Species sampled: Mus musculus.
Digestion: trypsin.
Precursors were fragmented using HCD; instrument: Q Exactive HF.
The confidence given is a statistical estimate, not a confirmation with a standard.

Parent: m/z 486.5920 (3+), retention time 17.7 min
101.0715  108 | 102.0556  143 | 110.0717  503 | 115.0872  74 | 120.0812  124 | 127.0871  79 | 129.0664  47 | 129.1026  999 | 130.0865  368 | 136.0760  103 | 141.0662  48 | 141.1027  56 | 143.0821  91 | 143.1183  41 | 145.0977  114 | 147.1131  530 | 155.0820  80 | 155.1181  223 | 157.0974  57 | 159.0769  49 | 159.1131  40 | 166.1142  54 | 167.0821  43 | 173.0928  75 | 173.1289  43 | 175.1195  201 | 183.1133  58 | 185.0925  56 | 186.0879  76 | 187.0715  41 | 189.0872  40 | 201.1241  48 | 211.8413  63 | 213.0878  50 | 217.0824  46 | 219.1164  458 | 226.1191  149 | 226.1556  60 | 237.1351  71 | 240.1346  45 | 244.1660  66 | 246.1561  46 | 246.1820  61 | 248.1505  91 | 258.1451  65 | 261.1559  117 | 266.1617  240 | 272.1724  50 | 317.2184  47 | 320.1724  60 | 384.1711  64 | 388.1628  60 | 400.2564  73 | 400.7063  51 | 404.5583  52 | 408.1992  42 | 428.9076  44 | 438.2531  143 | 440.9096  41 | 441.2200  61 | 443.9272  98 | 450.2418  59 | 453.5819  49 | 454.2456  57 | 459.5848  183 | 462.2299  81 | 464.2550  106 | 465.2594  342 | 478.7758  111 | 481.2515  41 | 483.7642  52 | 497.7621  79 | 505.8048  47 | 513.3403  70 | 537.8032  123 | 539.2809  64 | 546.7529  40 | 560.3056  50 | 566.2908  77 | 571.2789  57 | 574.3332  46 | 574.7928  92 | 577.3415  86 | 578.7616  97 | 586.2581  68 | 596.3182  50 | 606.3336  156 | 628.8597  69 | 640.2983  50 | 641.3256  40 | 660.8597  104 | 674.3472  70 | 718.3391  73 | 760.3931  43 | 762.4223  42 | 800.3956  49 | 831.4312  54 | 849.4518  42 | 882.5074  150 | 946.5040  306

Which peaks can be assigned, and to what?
{"147.1131": "y1", "246.1820": "y2", "317.2184": "y3", "159.1131": "y3^2", "464.2550": "y4", "577.3415": "y5", "762.4223": "y7", "849.4518": "y8", "946.5040": "y9", "537.8032": "y10^2", "606.3336": "y11^2", "404.5583": "y11^3", "384.1711": "b3", "441.2200": "b8^2", "497.7621": "b9^2", "571.2789": "b10^2", "129.1026": "y1-H2O", "130.0865": "y1-NH3", "400.2564": "y4-CH4SO", "513.3403": "y5-CH4SO", "882.5074": "y9-CH4SO", "505.8048": "y10-CH4SO^2", "574.3332": "y11-CH4SO^2", "183.1133": "b2-CH4SO", "320.1724": "b3-CH4SO", "219.1164": "a2", "465.2594": "parent-CH4SO^3", "101.0715": "Q immonium", "110.0717": "H immonium"}

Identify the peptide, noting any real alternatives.
M(+15.99)VHKPSGQIM(+15.99)AVK
Conf.: 99%